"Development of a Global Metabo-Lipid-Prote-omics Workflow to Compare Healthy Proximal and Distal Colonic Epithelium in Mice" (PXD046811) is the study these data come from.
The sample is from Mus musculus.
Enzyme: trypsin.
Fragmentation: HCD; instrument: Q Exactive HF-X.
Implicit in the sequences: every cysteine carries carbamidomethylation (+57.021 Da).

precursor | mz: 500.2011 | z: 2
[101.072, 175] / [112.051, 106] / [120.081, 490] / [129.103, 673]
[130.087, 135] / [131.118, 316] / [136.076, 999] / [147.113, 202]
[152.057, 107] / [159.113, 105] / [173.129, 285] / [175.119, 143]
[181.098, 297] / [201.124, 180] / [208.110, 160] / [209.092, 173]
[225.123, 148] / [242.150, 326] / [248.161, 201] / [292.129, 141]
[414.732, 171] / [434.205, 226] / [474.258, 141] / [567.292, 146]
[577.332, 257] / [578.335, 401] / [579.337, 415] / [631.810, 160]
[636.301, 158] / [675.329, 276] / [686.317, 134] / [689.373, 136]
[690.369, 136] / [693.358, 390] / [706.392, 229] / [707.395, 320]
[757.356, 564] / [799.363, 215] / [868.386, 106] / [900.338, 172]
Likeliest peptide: VSEDMCMK
Reliability: 90%
Modified residues: only the fixed ones
Elemental formula: C38H66N10O15S3
Monoisotopic mass: 998.3871 Da
Assigned peaks: y1-H2O 129.103; y1-NH3 130.087; y1 147.113; a2 159.113; y7 900.338